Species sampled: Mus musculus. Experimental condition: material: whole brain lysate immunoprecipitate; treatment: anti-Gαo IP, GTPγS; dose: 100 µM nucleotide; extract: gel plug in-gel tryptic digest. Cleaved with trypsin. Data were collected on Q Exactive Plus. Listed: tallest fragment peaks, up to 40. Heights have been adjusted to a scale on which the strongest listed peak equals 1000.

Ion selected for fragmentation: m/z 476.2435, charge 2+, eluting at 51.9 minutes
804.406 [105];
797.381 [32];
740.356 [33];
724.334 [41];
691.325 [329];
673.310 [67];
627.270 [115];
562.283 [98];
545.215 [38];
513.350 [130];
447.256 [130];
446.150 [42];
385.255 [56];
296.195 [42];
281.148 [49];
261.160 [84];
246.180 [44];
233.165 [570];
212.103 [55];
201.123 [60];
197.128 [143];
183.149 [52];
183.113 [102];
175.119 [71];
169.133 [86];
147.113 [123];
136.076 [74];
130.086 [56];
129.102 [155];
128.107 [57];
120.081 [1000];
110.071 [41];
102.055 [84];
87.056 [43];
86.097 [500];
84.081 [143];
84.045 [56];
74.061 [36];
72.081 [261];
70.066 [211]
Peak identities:
- 147.113: y1
- 246.180: y2
- 447.256: y4
- 562.283: y5
- 691.325: y6
- 804.406: y7
- 261.160: b2
- 129.102: y1-H2O
- 130.086: y1-NH3
- 673.310: y6-H2O
- 233.165: a2
- 446.150: EDSN internal
- 72.081: V immonium
- 84.045: E-H2O immonium
- 84.081: K-NH3 immonium
- 86.097: L/I immonium
- 87.056: N immonium
- 102.055: E immonium
- 120.081: F immonium
Proposed peptide: FLEDSNVK - very high, 99%
Mods: none
Formula: C42H66N10O15
Monoisotopic mass: 950.4709 Da
Error: +1.6 ppm
Bond coverage: 6 of 7
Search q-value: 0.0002
Protein match: Calmin (Clmn, Q8C5W0)
Organism: Mus musculus